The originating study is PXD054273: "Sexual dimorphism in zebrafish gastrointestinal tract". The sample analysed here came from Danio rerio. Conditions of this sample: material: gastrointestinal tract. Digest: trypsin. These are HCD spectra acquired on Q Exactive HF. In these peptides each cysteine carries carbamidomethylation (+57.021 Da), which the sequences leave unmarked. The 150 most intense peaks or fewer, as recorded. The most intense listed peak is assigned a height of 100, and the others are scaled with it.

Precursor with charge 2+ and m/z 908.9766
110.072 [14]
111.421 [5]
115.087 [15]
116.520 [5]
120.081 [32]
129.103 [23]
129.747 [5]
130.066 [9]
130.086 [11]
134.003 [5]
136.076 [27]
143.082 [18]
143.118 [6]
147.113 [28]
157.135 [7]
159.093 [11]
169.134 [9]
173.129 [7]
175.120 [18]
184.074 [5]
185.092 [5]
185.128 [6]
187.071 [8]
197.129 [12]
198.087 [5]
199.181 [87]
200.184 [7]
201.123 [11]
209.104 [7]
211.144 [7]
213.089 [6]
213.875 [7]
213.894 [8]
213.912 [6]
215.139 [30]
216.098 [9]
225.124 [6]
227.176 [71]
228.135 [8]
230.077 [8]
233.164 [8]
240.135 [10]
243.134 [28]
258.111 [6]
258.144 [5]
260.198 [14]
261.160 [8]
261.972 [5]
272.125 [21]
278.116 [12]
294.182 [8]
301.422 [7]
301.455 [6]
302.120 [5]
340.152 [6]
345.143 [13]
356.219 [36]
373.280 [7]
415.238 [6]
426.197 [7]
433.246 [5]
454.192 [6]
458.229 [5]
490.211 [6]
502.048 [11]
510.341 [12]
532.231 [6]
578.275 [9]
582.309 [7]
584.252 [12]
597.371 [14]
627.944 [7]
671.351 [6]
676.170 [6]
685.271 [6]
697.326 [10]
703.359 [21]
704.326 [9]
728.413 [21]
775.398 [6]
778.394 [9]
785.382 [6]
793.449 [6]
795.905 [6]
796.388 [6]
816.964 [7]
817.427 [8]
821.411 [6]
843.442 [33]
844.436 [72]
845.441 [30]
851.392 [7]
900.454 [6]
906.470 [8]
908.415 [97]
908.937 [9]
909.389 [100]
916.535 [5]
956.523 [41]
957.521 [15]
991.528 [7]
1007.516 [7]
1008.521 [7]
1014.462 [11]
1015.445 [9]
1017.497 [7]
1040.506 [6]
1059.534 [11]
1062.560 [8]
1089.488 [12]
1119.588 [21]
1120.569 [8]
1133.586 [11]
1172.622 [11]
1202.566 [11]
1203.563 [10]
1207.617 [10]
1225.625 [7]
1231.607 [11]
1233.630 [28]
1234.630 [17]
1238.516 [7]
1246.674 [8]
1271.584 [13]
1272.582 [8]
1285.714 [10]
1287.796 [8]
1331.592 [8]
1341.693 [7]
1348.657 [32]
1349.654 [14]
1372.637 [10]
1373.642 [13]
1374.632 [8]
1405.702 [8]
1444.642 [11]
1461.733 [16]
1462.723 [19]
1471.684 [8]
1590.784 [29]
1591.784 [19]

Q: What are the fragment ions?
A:
y1 +K 147.113
y2 +I 260.198
y3 +I 373.280
y4 +H 510.341
y5 +S 597.371
y6 +M 728.413
y7 +N(+0.98) 843.442
y8 +I 956.523
y9 +Y 1119.588
y10 +N 1233.630
y11 +D 1348.657
y12 +L 1461.733
y13 +E 1590.784
b2 +II 227.176
b3 +E 356.219
y1-H2O 129.103
y1-NH3 130.086
b10-H2O 1202.566
a2 199.181
imm. H 110.072
imm. Y 136.076
a2 iso1 200.184
y8 iso1 957.521
b10-H2O iso1 1203.563
y10 iso1 1234.630
y11 iso1 1349.654
y13 iso1 1591.784

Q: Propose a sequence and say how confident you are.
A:
1. IIELDNYIN(+0.98)MSHIIK - 99%

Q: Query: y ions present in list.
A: y1, y2, y3, y4, y5, y6, y7, y8, y9, y10, y11, y12 and y13.